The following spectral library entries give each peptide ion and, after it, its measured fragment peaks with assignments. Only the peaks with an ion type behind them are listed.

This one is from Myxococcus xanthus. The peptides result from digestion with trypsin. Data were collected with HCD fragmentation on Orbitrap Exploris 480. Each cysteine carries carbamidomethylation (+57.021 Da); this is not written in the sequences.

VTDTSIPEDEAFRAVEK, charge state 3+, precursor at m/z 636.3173
645.819 = 1000 = y11²⁺, 1290.632 = 608 = y11, 853.914 = 262 = y15²⁺, 286.103 = 178 = int DTS-H2O,
796.402 = 153 = y14²⁺, 904.439 = 131 = y16²⁺, 702.363 = 112 = y12²⁺, 745.876 = 112 = y13²⁺,
399.188 = 91 = b4-H2O, 298.141 = 72 = b3-H2O, 304.114 = 59 = int DTS, 845.406 = 55 = y15-NH3²⁺,
276.155 = 55 = y2, 1064.539 = 54 = y9, 417.198 = 52 = b4, 949.511 = 50 = y8,
597.293 = 47 = y10²⁺, 258.145 = 45 = y2-H2O, 475.262 = 44 = y8²⁺, 318.128 = 43 = int TDT,
342.129 = 43 = int PED, 844.907 = 43 = y15-H2O²⁺, 1193.572 = 40 = y10, 820.470 = 38 = y7,
316.154 = 34 = b3, 895.440 = 34 = y16-H2O²⁺, 405.163 = 32 = int TDTS, 486.220 = 30 = b5-H2O
Certainty: 0.99